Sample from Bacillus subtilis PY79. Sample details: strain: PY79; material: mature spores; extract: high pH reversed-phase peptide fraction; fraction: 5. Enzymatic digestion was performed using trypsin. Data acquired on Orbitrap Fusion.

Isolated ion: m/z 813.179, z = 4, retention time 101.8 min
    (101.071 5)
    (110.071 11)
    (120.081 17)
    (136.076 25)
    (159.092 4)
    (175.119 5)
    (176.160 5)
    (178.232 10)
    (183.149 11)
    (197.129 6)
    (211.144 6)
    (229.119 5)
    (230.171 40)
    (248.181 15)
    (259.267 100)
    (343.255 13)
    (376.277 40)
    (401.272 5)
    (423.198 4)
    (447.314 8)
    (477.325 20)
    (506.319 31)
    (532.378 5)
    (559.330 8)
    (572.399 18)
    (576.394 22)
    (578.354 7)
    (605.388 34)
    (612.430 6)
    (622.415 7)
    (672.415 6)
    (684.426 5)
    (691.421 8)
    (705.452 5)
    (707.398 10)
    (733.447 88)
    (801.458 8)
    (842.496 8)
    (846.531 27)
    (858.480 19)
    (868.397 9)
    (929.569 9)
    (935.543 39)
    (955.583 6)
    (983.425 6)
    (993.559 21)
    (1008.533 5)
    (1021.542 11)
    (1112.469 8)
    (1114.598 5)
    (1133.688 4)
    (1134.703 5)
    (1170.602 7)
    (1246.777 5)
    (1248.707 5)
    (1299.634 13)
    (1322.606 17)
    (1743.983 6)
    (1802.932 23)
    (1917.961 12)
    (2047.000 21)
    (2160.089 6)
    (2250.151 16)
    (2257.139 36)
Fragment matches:
y1 376.277
y2 477.325
y3 576.394
y4 691.421
y6 935.543
y13 1802.932
y14 1917.961
y15 2047.000
y16 2160.089
y17 2257.139
b1 343.255
b2 506.319
b3 605.388
b4 733.447
b5 846.531
b6 993.559
b6-CH4SO 929.569
a4 705.452
int PL-CO 183.149
int PL 211.144
immonium Q 101.071
immonium F 120.081
immonium Y 136.076
tag ion 230.171
Peptide matches:
  (+229.16)-LYVQIM(+15.99)PLEDANTYRFDPFDVTK(+229.16) (99%)
Modified residues: a TMT 6/10/11-plex tag on the N-terminus, oxidation on M6 and a TMT 6/10/11-plex tag on K23
Calculated monoisotopic mass: 3248.6833 Da
Share of listed intensity explained: 58%
Bond coverage: 15 of 22
Taxon: Bacillus subtilis
Observed mass: 3248.687 Da
Looks chimeric with: (+229.16)-VIGISDANGGLYNPDGLDIPYLLDK(+229.16)R/4 at m/z 812.45, with y1 175.119, y2 532.378, b4 612.430, y7 1133.688, y8 1246.777, y13 1743.983